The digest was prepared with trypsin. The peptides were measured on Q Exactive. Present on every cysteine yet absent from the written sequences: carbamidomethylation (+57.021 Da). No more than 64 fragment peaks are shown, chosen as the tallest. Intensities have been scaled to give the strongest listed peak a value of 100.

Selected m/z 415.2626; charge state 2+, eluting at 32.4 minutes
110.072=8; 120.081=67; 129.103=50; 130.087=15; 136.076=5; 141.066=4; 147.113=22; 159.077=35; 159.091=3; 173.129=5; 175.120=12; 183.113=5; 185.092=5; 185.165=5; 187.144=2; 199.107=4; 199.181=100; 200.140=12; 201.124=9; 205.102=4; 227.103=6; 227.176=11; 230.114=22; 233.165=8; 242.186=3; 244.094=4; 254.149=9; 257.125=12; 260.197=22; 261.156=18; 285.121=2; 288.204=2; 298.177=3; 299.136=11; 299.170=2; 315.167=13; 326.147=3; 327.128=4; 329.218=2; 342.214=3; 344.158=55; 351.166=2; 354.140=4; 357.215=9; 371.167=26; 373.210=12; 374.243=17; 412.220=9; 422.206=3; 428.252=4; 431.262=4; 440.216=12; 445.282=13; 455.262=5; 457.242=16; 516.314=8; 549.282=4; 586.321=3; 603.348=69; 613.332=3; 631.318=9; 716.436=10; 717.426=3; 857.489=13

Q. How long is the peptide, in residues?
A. Residues: 8.

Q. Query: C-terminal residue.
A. Lysine, written K.

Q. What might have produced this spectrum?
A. {"LLSAANIK": 0.99}

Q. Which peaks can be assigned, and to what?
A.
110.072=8 [unknown]; 120.081=67 [unknown]; 129.103=50 [y1-H2O]; 130.087=15 [y1-NH3]; 136.076=5 [unknown]; 141.066=4 [unknown]; 147.113=22 [y1]; 159.077=35 [unknown]; 159.091=3 [unknown]; 173.129=5 [unknown]; 175.120=12 [unknown]; 183.113=5 [unknown]; 185.092=5 [unknown]; 185.165=5 [unknown]; 187.144=2 [unknown]; 199.107=4 [unknown]; 199.181=100 [a2]; 200.140=12 [unknown]; 201.124=9 [unknown]; 205.102=4 [unknown]; 227.103=6 [unknown]; 227.176=11 [b2]; 230.114=22 [SAA internal]; 233.165=8 [unknown]; 242.186=3 [y2-H2O]; 244.094=4 [unknown]; 254.149=9 [unknown]; 257.125=12 [AAN internal]; 260.197=22 [y2]; 261.156=18 [unknown]; 285.121=2 [unknown]; 288.204=2 [unknown]; 298.177=3 [unknown]; 299.136=11 [unknown]; 299.170=2 [ANI internal]; 315.167=13 [unknown]; 326.147=3 [unknown]; 327.128=4 [unknown]; 329.218=2 [unknown]; 342.214=3 [unknown]; 344.158=55 [SAAN internal]; 351.166=2 [unknown]; 354.140=4 [unknown]; 357.215=9 [y3-NH3]; 371.167=26 [unknown]; 373.210=12 [unknown]; 374.243=17 [y3]; 412.220=9 [unknown]; 422.206=3 [unknown]; 428.252=4 [y4-NH3]; 431.262=4 [unknown]; 440.216=12 [unknown]; 445.282=13 [y4]; 455.262=5 [unknown]; 457.242=16 [unknown]; 516.314=8 [y5]; 549.282=4 [unknown]; 586.321=3 [y6-NH3]; 603.348=69 [y6]; 613.332=3 [unknown]; 631.318=9 [unknown]; 716.436=10 [y7]; 717.426=3 [unknown]; 857.489=13 [unknown]

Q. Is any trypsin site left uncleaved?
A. Count: 0.

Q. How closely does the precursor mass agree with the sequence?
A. m/z calculated: 415.2607. Resulting error: +4.5 ppm.

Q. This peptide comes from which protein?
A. Phosphohydrolase (FUT82_05020, A0AAE6IUC8, Treponema phagedenis), residues 74 to 81 (shared; other genes: 1).

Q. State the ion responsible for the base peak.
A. You are looking at a2 at m/z 199.181, which corresponds to the first 2 residues (LL), charge 1+, minus CO.